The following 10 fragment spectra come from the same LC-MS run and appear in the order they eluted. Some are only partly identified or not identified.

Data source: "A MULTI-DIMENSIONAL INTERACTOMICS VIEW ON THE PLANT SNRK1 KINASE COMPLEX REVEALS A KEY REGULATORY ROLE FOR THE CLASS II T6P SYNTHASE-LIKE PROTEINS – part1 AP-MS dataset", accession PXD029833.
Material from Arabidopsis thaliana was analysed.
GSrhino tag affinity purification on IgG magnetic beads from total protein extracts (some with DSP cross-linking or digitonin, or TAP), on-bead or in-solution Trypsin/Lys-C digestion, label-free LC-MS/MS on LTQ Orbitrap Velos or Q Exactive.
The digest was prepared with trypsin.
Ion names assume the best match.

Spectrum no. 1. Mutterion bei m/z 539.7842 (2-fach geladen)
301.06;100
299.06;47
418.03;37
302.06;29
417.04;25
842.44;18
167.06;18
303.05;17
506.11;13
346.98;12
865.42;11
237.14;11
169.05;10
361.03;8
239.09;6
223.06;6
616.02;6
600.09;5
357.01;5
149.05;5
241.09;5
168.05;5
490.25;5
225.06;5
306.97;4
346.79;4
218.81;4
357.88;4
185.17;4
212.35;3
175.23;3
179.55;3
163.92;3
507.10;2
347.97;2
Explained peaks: -
Ranked matches: unidentified

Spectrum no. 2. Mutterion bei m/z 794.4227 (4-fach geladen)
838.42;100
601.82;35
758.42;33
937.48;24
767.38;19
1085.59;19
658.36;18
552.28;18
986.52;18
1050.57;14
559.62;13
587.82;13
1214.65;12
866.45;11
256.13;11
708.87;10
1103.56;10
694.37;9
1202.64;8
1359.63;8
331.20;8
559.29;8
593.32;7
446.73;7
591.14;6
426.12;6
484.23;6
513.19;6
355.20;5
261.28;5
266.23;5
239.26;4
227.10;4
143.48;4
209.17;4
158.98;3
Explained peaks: -
Ranked matches: unassigned

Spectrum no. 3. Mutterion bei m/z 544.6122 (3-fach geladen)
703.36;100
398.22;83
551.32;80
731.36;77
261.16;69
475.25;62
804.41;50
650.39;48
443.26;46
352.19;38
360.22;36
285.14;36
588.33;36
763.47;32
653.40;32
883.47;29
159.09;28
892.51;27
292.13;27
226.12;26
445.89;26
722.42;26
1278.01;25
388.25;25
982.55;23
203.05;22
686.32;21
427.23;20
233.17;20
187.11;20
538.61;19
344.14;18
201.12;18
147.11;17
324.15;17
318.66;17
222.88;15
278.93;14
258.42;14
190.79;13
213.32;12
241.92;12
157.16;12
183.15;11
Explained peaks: 147.11 y1+, 159.09 W immonium, 233.17 a2+, 261.16 b2+, 285.14 int(HF), 344.14 int(DLD), 352.19 y6++, 360.22 y3+, 398.22 b3+, 475.25 y4+, 538.61 parent-H2O+++, 588.33 y5+, 703.36 y6+, 731.36 b5+, 804.41 y7+
Ranked matches:
* FLHFWPTDLDVNK (0.99)
Mods: none

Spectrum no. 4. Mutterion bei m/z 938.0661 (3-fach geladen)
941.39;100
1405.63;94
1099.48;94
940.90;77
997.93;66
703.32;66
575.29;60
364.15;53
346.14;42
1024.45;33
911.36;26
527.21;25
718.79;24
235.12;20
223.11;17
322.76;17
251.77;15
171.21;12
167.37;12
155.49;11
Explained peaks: -
Ranked matches: unidentified

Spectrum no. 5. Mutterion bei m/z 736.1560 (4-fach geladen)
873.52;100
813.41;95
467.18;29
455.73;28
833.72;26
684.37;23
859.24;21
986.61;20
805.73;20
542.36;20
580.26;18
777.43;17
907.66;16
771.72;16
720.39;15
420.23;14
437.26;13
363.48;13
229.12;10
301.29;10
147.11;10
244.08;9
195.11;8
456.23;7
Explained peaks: 147.11 y1+, 437.26 y8++, 455.73 b8++, 542.36 y5+, 684.37 b6+, 813.41 b7+, 873.52 y8+, 986.61 y9+
Ranked matches:
* ILREDGEPVGYNDALITVLPSFPGIKK (0.90)
Mods: none

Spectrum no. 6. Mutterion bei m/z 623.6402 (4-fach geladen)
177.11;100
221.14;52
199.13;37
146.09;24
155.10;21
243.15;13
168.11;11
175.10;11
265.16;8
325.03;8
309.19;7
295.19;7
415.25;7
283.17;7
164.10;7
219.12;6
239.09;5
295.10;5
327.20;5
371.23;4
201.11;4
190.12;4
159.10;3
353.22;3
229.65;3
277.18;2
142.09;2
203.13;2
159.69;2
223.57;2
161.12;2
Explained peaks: -
Ranked matches: not identified

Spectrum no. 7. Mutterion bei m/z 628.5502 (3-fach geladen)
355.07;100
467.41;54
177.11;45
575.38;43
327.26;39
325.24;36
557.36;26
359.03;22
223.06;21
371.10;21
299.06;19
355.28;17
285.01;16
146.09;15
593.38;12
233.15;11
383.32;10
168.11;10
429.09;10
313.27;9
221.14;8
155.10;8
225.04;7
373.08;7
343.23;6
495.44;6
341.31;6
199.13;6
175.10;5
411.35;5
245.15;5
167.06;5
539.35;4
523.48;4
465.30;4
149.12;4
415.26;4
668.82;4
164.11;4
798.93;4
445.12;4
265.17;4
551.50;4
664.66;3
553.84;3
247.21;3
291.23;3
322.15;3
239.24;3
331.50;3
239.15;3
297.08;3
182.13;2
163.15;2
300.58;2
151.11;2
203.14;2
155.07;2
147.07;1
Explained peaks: -
Ranked matches: no reliable match

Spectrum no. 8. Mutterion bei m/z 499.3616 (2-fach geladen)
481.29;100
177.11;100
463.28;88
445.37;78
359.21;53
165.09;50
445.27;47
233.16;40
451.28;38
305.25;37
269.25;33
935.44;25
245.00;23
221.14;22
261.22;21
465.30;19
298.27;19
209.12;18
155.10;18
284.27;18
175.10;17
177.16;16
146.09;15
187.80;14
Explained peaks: -
Ranked matches: unknown

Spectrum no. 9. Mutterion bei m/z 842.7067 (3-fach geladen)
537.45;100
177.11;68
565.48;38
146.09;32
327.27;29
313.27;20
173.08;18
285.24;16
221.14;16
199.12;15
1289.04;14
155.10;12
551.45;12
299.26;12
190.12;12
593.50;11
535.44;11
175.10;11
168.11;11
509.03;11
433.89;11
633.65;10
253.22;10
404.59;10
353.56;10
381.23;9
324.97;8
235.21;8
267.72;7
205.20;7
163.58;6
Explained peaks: -
Ranked matches: no confident match

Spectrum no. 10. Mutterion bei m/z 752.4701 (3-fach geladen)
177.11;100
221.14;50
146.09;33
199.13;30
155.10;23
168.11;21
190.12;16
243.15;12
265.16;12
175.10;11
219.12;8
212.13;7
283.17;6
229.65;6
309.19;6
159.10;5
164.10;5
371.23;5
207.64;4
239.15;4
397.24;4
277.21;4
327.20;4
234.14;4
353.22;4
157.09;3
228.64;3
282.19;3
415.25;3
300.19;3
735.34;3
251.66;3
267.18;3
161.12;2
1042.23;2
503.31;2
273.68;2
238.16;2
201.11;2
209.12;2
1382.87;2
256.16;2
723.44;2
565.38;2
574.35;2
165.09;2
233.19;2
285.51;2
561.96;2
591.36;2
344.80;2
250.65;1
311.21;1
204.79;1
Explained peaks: -
Ranked matches: unidentified